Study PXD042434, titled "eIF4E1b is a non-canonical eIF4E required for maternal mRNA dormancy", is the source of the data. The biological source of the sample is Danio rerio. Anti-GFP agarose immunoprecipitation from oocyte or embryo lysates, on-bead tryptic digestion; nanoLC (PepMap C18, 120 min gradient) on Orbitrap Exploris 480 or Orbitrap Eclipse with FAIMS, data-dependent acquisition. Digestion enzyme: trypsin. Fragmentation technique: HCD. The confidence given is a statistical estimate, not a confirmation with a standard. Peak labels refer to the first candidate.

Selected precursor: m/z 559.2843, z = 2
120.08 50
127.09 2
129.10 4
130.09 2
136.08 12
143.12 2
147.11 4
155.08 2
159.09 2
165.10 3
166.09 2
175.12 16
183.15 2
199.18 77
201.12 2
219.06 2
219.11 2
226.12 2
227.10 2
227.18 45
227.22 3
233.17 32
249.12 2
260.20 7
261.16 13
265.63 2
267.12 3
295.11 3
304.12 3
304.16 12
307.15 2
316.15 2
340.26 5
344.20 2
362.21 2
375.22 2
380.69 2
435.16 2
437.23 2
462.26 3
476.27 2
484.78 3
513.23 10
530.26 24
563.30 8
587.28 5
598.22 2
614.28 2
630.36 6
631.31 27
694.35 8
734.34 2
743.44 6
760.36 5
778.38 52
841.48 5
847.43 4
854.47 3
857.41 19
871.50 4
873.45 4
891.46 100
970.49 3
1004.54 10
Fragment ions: 147.11 y_1 +K; 260.20 y_2 +L; 375.22 y_3 +D; 462.26 y_4 +S; 563.30 y_5 +T; 694.35 y_6 +M; 857.41 y_7 +Y; 970.49 y_8 +L; 261.16 b_2 +FL; 129.10 y_1-H2O; 130.09 y_1-NH3; 233.17 a_2; 304.12 int(TSD); 435.16 int(MTSD); 120.08 immonium F; 136.08 immonium Y
Sequence: FLYMTSDLK
Certainty: 99%
Theoretical neutral mass: 1116.5525 Da; Bond coverage: 8 of 8; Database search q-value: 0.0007; Protein's organism: Danio rerio